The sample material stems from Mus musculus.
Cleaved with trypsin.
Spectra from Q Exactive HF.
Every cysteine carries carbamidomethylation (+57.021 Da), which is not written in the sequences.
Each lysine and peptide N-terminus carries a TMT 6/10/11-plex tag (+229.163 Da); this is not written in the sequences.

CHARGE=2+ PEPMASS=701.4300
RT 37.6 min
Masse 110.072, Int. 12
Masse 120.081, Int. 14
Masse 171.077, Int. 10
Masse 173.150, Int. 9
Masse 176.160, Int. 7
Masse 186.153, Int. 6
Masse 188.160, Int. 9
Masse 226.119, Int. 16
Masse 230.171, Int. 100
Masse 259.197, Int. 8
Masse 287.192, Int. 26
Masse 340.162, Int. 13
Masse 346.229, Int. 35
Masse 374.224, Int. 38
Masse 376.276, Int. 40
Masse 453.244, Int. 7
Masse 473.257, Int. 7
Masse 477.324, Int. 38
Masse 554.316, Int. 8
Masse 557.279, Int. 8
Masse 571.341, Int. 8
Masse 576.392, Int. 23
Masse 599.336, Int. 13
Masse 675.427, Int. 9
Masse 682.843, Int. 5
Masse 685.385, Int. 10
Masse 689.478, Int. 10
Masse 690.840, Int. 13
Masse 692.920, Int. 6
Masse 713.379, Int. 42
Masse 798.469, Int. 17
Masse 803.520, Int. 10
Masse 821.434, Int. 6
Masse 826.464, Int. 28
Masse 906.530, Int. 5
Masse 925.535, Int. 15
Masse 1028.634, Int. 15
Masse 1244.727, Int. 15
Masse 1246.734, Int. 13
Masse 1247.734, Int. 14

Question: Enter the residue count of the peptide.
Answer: It has 9 residues.

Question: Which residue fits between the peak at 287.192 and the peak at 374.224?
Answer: The separation is 87.032, consistent with serine (S) at residue mass 87.032.

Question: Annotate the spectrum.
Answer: 376.276 y1 +K; 477.324 y2 +T; 576.392 y3 +V; 689.478 y4 +L; 803.520 y5 +N; 1028.634 y7 +PQ; 287.192 b1 +G; 374.224 b2 +S; 599.336 b4 +PQ; 713.379 b5 +N; 826.464 b6 +L; 925.535 b7 +V; 259.197 a1; 346.229 a2; 571.341 a4; 685.385 a5; 798.469 a6; 692.920 precursor-NH3++; 226.119 internal PQ; 340.162 internal PQN; 453.244 internal PQNL; 230.171 intact tag

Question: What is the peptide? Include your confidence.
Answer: GSPQNLVTK
Assignment confidence: very strong, 99%
Runners-up: none close

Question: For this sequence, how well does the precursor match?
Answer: The computed m/z is 701.4269; the error is therefore +4.4 ppm.

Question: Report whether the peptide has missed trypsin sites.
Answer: No.

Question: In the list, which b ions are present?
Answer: b1, b2, b4, b5, b6 and b7.

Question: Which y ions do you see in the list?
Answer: y1, y2, y3, y4, y5 and y7.